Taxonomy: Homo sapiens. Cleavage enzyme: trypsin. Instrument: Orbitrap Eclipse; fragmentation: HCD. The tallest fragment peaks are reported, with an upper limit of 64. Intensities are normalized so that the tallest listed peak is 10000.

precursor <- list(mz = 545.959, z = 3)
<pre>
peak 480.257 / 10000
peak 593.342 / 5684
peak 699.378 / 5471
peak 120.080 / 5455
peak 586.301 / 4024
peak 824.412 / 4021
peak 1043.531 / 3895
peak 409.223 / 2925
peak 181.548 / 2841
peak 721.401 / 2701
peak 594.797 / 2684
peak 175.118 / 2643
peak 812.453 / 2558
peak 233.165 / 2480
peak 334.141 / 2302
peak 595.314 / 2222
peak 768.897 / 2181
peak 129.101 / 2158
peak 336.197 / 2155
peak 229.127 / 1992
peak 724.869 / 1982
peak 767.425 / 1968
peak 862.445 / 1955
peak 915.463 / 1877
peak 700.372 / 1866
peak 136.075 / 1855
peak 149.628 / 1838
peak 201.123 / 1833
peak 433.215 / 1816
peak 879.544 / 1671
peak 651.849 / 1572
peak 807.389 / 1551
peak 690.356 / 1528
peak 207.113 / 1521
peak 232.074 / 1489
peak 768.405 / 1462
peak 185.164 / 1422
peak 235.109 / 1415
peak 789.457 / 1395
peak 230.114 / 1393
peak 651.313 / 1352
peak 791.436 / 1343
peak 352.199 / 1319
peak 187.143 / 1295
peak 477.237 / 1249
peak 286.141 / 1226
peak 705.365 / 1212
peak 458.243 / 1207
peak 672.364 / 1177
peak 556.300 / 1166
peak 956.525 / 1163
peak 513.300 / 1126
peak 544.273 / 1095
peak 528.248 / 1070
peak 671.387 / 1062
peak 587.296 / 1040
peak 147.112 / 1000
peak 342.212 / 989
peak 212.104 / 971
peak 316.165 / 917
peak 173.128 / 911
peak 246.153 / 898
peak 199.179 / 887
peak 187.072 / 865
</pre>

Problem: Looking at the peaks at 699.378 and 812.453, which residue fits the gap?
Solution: Observed difference: 113.075. Matching residue: leucine or isoleucine (L/I). Residue mass: 113.084.

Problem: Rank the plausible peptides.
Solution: VTNRDIICQIAYAR, 99%

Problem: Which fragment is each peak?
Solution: 175.12 y1 | 246.15 y2 | 409.22 y3 | 480.26 y4 | 593.34 y5 | 721.40 y6 | 824.41 y7 | 768.90 y13++ | 201.12 b2 | 586.30 b5 | 699.38 b6 | 812.45 b7 | 915.46 b8 | 458.24 b8++ | 1043.53 b9 | 229.13 y2-NH3 | 807.39 y7-NH3 | 173.13 a2 | 671.39 a6 | 207.11 int(AY-CO) | 232.07 int(CQ) | 235.11 int(AY) | 136.08 imm(Y)

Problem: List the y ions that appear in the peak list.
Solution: y1, y2, y3, y4, y5, y6, y7 and y13.

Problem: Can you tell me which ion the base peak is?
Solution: That peak, m/z 480.257, is y4: the last 4 residues (AYAR), charge 1+.

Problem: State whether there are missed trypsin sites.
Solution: No cut occurred after R4, so the count is 1.